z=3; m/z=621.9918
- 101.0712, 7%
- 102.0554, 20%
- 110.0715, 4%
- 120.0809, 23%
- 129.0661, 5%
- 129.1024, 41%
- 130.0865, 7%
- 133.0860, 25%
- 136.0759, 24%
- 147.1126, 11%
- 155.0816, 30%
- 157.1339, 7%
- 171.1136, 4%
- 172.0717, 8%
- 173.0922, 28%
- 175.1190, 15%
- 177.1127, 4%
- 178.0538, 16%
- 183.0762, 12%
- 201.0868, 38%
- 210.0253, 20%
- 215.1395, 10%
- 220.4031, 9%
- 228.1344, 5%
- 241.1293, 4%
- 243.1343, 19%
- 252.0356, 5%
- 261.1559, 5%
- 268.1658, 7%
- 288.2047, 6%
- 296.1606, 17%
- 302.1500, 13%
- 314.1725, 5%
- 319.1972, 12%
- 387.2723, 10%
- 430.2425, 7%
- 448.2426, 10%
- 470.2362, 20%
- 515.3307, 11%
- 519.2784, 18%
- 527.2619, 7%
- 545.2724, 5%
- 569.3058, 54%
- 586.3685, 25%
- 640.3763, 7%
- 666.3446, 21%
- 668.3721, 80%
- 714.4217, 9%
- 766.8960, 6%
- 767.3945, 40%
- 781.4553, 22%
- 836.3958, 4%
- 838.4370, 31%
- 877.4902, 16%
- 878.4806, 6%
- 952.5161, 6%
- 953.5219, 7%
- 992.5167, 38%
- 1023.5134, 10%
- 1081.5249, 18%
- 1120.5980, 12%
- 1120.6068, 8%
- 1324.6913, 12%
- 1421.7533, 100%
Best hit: EALEPGFKDYQAQVIR
Assignment confidence: firm
Mods: none; Monoisotopic mass: 1862.9527 Da; Error: +0.5 ppm; Bonds covered: 13 of 15; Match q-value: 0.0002; Order not shown by the fragments: E1-A2, G6-F7
Annotation:
- 101.0712, 7% Q immonium
- 102.0554, 20% a1
- 110.0715, 4% ?
- 120.0809, 23% F immonium
- 129.0661, 5% ?
- 129.1024, 41% ?
- 130.0865, 7% ?
- 133.0860, 25% ?
- 136.0759, 24% Y immonium
- 147.1126, 11% ?
- 155.0816, 30% internal PG
- 157.1339, 7% ?
- 171.1136, 4% ?
- 172.0717, 8% ?
- 173.0922, 28% a2
- 175.1190, 15% y1
- 177.1127, 4% ?
- 178.0538, 16% ?
- 183.0762, 12% b2-H2O
- 201.0868, 38% b2
- 210.0253, 20% ?
- 215.1395, 10% internal LE-CO
- 220.4031, 9% ?
- 228.1344, 5% internal QV
- 241.1293, 4% ?
- 243.1343, 19% internal LE
- 252.0356, 5% ?
- 261.1559, 5% ?
- 268.1658, 7% ?
- 288.2047, 6% y2
- 296.1606, 17% b3-H2O
- 302.1500, 13% internal PGF
- 314.1725, 5% b3
- 319.1972, 12% ?
- 387.2723, 10% y3
- 430.2425, 7% internal PGFK
- 448.2426, 10% ?
- 470.2362, 20% ?
- 515.3307, 11% y4
- 519.2784, 18% ?
- 527.2619, 7% ?
- 545.2724, 5% internal PGFKD
- 569.3058, 54% ?
- 586.3685, 25% y5
- 640.3763, 7% ?
- 666.3446, 21% ?
- 668.3721, 80% ?
- 714.4217, 9% y6
- 766.8960, 6% y13-H2O²⁺
- 767.3945, 40% y13-NH3²⁺
- 781.4553, 22% ?
- 836.3958, 4% ?
- 838.4370, 31% ?
- 877.4902, 16% y7
- 878.4806, 6% ?
- 952.5161, 6% ?
- 953.5219, 7% ?
- 992.5167, 38% y8
- 1023.5134, 10% ?
- 1081.5249, 18% ?
- 1120.5980, 12% ?
- 1120.6068, 8% y9
- 1324.6913, 12% y11
- 1421.7533, 100% y12

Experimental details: The protease used was trypsin. The instrument in this experiment was Orbitrap Fusion. These are deconvoluted peaks, so an ion of higher charge, the precursor included, can appear at its 1+ m/z.